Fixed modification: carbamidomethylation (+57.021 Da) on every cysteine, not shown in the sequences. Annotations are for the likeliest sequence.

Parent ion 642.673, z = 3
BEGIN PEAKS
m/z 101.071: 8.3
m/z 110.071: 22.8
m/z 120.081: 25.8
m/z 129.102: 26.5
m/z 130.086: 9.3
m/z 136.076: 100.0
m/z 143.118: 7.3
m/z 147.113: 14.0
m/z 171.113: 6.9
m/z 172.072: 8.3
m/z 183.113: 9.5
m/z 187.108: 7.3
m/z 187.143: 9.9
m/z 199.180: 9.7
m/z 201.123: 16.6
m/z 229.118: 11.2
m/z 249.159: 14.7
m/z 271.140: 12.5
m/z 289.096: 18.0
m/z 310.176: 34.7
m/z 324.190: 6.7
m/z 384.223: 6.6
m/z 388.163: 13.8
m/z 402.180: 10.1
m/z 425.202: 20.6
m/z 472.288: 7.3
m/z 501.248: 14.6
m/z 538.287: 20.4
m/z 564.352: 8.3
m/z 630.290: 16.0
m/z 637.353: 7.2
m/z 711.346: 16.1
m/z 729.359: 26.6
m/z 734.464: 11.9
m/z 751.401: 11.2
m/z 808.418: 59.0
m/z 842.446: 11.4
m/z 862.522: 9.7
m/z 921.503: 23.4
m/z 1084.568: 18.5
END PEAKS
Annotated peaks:
- imm Y, 136.076
- y7, 808.418
- y2, 310.176
- b6, 729.359
- y1-H2O, 129.102
- y8, 921.503
- y3, 425.202
- y4, 538.287
- y9, 1084.568
- int. CQ, 289.096
- a2, 201.123
- b6-H2O, 711.346
- b5, 630.290
- int. VICQ, 501.248
- y1, 147.113
- int. CQV, 388.163
- int. GNV, 271.140
- b7, 842.446
- b2, 229.118
- y6, 751.401
- int. ICQ, 402.180
- y1-NH3, 130.086
- int. GN, 172.072
- imm Q, 101.071
- int. LG-CO, 143.118
- y5, 637.353
- int. LG, 171.113
- b3-H2O, 324.190
- int. LGNV, 384.223
Rank 1: EVICQVLYLGNVIDYK
Conf.: 99%
Modifications: only the fixed ones; Cleavages seen: 12 of 15; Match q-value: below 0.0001; From protein: OX-2 membrane glycoprotein (Cd200, O54901); Position in protein: 211-226; Organism: Mus musculus; Observed mass: 1924.997 Da; Residues the ladder does not order: E1-V2, I3-Q5

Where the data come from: Sample: Mus musculus. Sample details: genotype: wild type; material: lung; extract: integral membrane fraction (carbonate-extracted); time: adult. Protease for the digest: trypsin.